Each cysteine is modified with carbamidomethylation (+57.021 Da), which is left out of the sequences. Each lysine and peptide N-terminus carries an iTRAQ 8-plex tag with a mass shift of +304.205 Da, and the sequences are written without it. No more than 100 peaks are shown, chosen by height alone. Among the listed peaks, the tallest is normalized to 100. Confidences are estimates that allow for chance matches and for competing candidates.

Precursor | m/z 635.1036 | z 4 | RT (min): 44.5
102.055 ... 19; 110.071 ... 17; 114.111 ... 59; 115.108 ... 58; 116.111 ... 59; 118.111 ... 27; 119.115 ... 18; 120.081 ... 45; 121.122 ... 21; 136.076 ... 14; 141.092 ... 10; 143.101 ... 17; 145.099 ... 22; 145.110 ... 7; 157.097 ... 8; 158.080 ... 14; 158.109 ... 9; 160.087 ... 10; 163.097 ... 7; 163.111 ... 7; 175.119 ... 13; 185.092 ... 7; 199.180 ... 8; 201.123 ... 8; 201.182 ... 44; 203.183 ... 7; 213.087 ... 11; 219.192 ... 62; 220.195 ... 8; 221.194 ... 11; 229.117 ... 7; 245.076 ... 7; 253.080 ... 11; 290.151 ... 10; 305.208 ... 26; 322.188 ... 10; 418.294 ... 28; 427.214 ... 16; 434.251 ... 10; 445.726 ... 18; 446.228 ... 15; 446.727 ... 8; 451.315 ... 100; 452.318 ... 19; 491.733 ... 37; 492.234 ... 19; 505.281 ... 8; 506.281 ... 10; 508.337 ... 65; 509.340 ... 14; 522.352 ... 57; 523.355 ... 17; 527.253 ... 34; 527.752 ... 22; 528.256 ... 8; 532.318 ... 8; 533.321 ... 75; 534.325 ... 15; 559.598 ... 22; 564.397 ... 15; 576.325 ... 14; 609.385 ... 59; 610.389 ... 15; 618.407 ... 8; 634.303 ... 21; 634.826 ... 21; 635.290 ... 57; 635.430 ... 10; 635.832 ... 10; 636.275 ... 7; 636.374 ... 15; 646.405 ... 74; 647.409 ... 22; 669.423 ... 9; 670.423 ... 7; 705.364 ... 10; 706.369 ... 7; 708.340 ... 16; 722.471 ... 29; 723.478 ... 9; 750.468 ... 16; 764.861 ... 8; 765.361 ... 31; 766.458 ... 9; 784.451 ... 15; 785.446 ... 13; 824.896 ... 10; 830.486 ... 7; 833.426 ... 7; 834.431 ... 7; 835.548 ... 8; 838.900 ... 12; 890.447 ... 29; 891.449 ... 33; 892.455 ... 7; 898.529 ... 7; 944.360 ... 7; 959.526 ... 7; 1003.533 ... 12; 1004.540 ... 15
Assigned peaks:
- 451.315: y1+ +K
- 508.337: y2+ +G
- 609.385: y3+ +T
- 722.471: y4+ +I
- 835.548: y5+ +I
- 418.294: b1+ +I
- 533.321: b2+ +D
- 646.405: b3+ +L
- 830.486: b5+ +PS
- 959.526: b6+ +E
- 618.407: a3+
- 427.214: int LPSE
- 102.055: E immonium
- 114.111: tag reporter
- 115.108: tag reporter
- 116.111: tag reporter
- 118.111: tag reporter
- 119.115: tag reporter
- 121.122: tag reporter
- 452.318: y1+ iso1
- 509.340: y2+ iso1
- 534.325: b2+ iso1
- 610.389: y3+ iso1
- 647.409: b3+ iso1
- 723.478: y4+ iso1
Rank 1: IDLPSEGQNSDEIIITGK (prob. 99%)
PTMs: only the fixed ones
Elemental formula: C96[13C]14H185N27[15N]2O38
Calculated monoisotopic mass: 2536.3846 Da
Precursor error: +0.3 ppm
Share of listed intensity explained: 41%
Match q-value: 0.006

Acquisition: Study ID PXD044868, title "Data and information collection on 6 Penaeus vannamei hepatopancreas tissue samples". Sample from Penaeus vannamei. Sample conditions: material: hepatopancreas; treatment: white spot syndrome virus infection; time: 12 h post infection. Proteins were subjected to digestion with trypsin. The measurements were made on Q Exactive HF.